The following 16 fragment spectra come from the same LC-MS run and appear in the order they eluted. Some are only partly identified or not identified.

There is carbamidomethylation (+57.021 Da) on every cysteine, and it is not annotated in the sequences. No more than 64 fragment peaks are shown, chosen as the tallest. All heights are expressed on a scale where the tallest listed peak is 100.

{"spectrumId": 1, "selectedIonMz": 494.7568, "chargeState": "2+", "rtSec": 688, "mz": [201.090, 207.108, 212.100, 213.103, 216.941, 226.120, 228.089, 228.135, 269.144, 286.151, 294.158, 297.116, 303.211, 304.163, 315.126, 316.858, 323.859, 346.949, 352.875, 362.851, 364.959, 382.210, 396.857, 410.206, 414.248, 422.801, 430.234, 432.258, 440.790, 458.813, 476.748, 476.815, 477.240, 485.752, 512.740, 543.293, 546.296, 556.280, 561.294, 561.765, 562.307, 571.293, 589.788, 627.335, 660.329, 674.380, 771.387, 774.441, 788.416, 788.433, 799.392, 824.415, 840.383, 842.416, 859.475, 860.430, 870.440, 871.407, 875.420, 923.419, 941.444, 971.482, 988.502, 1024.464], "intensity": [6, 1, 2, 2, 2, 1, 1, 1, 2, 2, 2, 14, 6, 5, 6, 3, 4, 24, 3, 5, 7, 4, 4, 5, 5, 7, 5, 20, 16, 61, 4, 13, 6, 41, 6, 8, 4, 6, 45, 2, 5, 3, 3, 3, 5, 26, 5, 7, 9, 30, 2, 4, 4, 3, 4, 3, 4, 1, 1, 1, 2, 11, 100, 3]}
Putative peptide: EANLEERK (very strong, 98%)
Precursor mass error: +0.5 ppm
Identified fragments: 201.090: b2, 297.116: b3-H2O, 303.211: y2, 315.126: b3, 410.206: b4-H2O, 414.248: y3-H2O, 430.234: y7^2, 432.258: y3, 485.752: prec-H2O^2, 543.293: y4-H2O, 561.294: y4, 674.380: y5, 771.387: y6-NH3, 788.433: y6, 842.416: b7, 859.475: y7, 988.502: prec

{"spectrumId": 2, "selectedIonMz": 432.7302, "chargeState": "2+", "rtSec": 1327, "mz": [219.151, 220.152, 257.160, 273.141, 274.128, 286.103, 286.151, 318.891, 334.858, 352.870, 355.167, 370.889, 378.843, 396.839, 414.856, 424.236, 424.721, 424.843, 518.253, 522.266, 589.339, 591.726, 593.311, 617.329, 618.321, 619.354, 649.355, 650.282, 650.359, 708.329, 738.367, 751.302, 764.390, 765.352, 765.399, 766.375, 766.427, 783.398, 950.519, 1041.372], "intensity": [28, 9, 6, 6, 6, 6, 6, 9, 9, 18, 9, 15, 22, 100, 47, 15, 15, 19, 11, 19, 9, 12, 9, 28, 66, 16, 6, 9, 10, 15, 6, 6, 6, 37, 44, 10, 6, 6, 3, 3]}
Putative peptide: none found

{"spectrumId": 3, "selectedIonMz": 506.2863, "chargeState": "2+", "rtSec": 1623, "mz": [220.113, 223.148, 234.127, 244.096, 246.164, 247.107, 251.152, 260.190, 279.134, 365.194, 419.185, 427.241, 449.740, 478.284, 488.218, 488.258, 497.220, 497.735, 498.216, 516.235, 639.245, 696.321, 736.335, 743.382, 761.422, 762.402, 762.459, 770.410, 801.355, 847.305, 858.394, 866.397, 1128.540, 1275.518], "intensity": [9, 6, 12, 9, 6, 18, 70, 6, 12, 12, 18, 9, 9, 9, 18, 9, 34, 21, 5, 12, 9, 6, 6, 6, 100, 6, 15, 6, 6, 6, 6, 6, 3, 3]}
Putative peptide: unassigned

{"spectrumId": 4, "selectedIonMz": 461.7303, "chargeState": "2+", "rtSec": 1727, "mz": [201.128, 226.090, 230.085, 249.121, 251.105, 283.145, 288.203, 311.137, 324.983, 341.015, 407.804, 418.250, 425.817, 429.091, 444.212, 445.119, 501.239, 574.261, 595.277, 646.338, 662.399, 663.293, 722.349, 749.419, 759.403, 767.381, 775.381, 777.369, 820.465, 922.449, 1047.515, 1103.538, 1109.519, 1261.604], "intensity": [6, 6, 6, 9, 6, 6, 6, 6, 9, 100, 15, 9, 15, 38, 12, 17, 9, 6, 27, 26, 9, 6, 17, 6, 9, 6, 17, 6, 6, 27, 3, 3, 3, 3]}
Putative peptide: not identified

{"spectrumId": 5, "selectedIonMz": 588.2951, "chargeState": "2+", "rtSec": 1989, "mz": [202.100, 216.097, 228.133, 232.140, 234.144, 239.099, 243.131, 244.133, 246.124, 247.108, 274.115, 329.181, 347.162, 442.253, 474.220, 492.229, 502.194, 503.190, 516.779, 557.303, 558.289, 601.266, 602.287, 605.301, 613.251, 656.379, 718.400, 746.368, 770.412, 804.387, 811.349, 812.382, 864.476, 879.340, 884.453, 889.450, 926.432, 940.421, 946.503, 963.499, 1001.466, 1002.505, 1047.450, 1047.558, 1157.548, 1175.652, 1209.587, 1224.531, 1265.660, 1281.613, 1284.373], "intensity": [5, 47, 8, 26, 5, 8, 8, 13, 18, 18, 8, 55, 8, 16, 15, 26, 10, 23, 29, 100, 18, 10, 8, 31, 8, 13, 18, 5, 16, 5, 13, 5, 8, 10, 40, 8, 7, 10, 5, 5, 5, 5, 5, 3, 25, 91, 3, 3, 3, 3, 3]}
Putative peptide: QYNNVPLDGR (very strong, 99%)
Precursor mass error: +2.2 ppm
Identified fragments: 232.140: y2, 274.115: b2-H2O, 347.162: y3, 503.190: b4-NH3, 557.303: y5, 601.266: b5-H2O, 656.379: y6, 770.412: y7, 812.382: b7-NH3, 884.453: y8, 926.432: b8-H2O, 1001.466: b9

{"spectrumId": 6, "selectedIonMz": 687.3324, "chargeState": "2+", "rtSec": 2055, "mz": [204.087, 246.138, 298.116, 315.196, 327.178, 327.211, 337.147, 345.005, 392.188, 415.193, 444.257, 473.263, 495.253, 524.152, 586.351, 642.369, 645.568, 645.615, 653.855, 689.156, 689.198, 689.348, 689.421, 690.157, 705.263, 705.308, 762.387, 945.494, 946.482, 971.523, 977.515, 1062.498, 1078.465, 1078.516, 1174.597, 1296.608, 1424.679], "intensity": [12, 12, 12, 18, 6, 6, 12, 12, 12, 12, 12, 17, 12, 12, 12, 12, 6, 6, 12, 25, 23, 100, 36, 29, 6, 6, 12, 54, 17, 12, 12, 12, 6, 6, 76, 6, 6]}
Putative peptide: unidentified

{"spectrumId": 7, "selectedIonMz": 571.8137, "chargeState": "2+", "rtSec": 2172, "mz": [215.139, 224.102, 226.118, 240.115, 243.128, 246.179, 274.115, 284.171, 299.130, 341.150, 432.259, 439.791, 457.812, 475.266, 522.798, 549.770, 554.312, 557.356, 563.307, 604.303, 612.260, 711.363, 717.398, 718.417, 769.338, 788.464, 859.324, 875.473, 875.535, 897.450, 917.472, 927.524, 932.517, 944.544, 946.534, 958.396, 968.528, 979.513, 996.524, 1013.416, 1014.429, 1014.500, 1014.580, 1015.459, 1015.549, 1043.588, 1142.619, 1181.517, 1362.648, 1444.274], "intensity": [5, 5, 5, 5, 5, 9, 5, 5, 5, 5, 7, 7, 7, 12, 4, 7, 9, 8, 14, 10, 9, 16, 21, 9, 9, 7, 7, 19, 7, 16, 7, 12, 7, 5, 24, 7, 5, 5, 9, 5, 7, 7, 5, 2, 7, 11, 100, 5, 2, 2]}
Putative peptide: KPENELWVK (weak, 50%)
Identified fragments: 226.118: b4-H2O^2, 246.179: y2, 432.259: y3, 563.307: prec-NH3^2, 711.363: b6, 897.450: b7, 917.472: y7, 996.524: b8, 1142.619: prec

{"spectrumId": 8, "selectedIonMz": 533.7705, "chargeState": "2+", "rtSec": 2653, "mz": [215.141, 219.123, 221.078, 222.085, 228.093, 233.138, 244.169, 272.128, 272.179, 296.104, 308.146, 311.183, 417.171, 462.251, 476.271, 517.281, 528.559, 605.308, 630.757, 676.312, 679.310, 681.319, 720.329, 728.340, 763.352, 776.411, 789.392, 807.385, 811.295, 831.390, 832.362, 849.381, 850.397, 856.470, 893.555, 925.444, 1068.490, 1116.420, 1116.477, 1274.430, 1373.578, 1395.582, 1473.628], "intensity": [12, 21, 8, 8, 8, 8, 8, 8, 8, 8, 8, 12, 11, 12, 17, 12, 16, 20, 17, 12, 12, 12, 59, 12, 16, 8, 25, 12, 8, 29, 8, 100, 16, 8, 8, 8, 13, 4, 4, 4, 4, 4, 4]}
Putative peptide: unassigned

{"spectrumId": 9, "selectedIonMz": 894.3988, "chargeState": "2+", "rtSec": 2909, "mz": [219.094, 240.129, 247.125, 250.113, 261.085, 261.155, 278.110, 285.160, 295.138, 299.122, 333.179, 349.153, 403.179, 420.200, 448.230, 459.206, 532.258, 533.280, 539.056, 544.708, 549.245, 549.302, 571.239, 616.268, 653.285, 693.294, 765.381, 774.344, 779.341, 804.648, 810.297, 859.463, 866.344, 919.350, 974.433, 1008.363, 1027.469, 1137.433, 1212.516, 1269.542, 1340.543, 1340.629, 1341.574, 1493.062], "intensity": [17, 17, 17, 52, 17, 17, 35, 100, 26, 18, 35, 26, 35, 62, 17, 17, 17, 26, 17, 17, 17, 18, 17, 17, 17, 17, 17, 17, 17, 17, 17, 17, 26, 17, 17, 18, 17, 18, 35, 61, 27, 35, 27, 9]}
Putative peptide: AVNYAGGYQEWSEKEG (strong, 85%)
Precursor mass error: +1.8 ppm
Identified fragments: 285.160: b3, 333.179: y3, 349.153: int NYA, 549.245: y5, 616.268: b7-NH3, 779.341: b8-NH3, 974.433: y8-H2O, 1212.516: y10, 1269.542: y11

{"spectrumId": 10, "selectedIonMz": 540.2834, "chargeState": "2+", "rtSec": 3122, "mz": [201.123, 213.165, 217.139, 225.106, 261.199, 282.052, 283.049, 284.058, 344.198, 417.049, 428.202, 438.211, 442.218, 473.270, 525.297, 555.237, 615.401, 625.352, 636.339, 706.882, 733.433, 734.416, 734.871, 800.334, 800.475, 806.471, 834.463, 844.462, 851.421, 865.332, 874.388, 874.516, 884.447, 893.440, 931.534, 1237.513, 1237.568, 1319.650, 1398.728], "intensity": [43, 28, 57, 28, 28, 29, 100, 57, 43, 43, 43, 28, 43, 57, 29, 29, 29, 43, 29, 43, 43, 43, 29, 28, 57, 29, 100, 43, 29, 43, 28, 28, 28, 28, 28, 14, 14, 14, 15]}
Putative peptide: no peptide assigned

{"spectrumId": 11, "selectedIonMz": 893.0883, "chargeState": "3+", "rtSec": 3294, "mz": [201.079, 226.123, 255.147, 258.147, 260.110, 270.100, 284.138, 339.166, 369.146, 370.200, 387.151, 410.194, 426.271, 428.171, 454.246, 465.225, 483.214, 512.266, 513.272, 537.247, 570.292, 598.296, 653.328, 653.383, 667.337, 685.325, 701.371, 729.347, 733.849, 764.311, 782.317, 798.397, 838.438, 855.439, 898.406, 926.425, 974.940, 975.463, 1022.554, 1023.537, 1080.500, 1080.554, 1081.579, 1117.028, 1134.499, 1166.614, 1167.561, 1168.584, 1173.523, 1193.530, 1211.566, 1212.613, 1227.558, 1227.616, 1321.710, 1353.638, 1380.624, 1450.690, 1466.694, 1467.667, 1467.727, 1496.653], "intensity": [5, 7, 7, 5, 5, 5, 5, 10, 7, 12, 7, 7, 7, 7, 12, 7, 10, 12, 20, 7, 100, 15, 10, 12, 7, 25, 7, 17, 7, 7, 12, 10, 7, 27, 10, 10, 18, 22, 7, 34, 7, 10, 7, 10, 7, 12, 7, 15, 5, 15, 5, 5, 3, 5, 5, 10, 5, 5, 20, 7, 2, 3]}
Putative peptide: unidentified

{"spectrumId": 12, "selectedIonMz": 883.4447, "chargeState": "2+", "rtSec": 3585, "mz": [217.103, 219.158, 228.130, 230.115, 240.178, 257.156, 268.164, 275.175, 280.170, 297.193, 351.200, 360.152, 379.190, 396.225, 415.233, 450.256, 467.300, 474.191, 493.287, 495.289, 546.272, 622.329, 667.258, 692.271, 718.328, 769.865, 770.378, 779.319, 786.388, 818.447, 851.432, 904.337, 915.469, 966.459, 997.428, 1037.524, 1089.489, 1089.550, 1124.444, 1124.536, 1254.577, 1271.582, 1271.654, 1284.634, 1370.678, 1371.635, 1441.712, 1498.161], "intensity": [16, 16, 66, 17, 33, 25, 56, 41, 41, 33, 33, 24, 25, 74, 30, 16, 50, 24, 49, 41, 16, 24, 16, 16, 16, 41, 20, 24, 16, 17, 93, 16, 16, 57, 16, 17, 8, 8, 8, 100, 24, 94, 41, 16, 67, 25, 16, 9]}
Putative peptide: no reliable match

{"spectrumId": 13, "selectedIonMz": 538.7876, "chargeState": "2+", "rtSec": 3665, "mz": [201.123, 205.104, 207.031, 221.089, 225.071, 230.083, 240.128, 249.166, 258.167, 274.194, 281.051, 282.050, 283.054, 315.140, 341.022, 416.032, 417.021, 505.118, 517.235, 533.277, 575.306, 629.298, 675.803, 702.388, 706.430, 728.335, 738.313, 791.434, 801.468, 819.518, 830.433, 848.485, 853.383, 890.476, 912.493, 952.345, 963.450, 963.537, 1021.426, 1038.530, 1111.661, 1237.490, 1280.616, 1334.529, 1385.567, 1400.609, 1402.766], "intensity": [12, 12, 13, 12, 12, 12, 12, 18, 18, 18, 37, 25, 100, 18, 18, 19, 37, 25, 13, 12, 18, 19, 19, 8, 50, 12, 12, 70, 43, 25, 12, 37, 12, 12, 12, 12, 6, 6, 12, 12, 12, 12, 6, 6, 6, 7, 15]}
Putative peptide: no peptide assigned

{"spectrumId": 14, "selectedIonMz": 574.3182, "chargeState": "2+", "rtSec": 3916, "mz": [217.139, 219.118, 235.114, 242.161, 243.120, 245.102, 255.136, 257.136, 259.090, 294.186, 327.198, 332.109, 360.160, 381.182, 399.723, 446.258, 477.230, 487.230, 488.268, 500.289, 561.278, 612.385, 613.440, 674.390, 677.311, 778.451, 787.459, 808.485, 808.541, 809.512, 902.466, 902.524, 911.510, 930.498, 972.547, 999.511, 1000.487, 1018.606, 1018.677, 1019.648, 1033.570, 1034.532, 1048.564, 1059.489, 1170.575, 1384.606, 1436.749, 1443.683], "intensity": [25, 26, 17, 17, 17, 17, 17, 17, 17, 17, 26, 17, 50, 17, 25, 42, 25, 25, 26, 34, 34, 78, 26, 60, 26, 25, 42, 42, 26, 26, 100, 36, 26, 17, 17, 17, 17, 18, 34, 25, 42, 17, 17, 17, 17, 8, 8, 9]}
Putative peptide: unknown

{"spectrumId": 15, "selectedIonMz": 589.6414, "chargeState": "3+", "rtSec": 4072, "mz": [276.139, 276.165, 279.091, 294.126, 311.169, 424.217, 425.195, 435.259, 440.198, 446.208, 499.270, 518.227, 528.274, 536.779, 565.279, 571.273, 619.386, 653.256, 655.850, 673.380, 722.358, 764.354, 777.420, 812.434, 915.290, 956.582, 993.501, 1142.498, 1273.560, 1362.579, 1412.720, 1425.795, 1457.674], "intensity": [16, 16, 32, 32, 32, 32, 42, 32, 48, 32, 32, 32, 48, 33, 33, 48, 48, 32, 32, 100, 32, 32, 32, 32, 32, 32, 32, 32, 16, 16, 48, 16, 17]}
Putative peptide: unknown

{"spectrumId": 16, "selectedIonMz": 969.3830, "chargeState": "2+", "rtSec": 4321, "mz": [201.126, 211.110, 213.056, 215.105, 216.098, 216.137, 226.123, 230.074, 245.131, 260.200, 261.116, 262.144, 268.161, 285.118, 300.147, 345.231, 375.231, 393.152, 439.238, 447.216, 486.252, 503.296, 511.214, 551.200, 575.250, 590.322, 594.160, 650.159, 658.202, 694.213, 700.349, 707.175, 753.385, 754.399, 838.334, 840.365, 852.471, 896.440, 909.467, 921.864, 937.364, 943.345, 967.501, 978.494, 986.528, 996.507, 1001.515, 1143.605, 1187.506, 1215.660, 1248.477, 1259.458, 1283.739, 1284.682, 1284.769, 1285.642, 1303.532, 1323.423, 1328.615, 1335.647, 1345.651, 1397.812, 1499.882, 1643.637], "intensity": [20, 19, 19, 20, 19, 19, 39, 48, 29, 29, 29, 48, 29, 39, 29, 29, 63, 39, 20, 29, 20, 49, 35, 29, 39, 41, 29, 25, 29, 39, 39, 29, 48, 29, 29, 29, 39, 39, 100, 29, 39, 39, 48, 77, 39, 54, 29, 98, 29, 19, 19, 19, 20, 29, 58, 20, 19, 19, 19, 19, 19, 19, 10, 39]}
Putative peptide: no reliable match

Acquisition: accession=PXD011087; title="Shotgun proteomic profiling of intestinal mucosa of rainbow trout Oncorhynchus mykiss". The sample material stems from Oncorhynchus mykiss. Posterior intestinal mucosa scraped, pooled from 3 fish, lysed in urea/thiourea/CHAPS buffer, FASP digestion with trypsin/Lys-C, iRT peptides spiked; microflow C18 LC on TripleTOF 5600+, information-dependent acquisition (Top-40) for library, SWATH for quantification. Experimental condition: material: posterior intestinal mucosa; treatment: mock exposure (sterile tryptic soya broth); time: 3 days post exposure; extract: FASP tryptic digest. Enzyme: trypsin. Tandem mass spectra were obtained on TripleTOF 5600.